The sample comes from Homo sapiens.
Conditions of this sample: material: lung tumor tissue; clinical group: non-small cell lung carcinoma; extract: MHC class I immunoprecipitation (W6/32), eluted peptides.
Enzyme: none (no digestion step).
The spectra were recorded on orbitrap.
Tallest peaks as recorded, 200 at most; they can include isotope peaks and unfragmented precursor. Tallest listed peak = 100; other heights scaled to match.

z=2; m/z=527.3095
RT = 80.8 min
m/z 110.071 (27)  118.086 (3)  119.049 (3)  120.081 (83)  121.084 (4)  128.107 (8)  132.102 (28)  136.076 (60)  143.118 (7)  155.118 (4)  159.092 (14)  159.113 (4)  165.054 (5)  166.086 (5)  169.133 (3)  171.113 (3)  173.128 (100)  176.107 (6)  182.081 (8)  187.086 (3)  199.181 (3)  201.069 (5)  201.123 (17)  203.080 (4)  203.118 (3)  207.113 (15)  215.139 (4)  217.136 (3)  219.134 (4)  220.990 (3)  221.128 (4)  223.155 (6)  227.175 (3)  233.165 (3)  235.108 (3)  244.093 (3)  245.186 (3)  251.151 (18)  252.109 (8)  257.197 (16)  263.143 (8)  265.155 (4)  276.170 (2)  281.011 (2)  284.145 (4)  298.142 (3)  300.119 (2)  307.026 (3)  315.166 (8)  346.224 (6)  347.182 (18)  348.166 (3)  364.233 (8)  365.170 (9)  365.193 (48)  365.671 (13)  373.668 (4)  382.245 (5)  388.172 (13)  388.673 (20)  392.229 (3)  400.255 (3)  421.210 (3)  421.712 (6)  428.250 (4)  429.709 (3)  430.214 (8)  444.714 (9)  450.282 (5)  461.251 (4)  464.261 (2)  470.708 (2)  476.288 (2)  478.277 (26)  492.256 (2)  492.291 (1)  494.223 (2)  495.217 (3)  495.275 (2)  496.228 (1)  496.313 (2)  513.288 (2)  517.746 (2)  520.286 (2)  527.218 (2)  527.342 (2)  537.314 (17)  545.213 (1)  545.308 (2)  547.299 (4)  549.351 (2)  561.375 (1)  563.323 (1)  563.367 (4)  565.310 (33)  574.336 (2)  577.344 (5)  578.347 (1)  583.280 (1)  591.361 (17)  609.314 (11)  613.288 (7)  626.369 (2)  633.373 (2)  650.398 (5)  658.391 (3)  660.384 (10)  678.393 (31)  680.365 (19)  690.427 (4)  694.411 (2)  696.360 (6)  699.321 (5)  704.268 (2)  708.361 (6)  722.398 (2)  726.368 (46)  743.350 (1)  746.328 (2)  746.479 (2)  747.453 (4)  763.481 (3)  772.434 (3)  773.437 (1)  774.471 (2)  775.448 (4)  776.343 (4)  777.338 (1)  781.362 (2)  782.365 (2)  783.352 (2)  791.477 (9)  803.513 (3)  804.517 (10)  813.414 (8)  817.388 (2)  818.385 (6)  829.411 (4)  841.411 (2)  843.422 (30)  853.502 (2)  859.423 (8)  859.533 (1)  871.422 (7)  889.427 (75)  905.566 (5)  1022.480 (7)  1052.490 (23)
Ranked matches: {"TVNLHLLML": "probable", "HLAKDILMI": "unlikely"}
The fragments do not clearly separate these candidates.
Modified residues: none | Chemical formula: C48H84N12O12S | Cleavages seen: 7 of 8 | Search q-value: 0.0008 | Protein match: Kynureninase (KYNU, Q16719) | Location: 138-146 | Taxon: Homo sapiens | Stretches of unproven order: T1-V2
Annotation under the best match: {"110.071": "imm(H)", "132.102": "y1", "173.128": "a2", "201.123": "b2", "263.143": "y2", "298.142": "b3-NH3", "315.166": "b3", "364.233": "internal LHL", "365.193": "internal NLH", "400.255": "a4", "428.250": "b4", "464.261": "internal VNLH", "478.277": "internal NLHL", "495.275": "internal HLLM", "537.314": "a5", "547.299": "b5-H2O", "565.310": "b5", "626.369": "y5", "650.398": "a6", "660.384": "b6-H2O", "678.393": "b6", "763.481": "a7", "791.477": "b7", "853.502": "y7"}